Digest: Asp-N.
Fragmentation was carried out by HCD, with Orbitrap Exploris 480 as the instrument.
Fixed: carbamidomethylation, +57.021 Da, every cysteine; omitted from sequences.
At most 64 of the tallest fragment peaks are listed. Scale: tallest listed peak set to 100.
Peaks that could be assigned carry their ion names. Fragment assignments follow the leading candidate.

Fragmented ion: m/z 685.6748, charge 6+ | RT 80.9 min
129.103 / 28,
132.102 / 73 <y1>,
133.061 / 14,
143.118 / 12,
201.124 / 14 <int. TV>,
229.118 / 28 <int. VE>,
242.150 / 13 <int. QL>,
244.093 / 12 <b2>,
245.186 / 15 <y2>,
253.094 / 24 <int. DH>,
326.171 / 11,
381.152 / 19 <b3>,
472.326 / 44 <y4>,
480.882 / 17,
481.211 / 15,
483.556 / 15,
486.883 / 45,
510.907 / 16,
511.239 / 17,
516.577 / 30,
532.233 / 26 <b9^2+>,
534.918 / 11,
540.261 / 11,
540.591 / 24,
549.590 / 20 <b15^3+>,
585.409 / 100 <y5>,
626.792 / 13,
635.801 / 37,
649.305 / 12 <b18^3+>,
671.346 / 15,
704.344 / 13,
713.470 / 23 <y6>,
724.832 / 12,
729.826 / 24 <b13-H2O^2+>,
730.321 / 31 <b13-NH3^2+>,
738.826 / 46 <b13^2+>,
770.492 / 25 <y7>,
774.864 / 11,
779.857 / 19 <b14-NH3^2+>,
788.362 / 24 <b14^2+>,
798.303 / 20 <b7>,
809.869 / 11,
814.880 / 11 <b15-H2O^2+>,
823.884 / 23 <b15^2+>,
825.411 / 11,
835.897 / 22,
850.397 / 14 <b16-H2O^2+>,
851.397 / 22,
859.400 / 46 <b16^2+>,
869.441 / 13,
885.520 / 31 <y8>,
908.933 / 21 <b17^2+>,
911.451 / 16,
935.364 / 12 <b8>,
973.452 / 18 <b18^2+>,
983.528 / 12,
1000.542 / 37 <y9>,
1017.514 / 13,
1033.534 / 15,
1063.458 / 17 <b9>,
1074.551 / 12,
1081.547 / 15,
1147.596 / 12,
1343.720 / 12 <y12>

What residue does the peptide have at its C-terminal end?
L/I = leucine or isoleucine.

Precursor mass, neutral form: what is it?
Subtract 1.00728 from the m/z and multiply the result by 6: 4108.005 Da.

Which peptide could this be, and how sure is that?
{"DQHTNSDHKPTNTVAAVEVENNKHVETLDDGQLRALL": "near certain"}

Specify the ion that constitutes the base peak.
It is y5 at m/z 585.409: the last 5 residues (LRALL), charge 1+.

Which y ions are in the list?
y1, y2, y4, y5, y6, y7, y8, y9 and y12.

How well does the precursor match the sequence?
m/z (calc) = 685.6774; error = -3.8 ppm.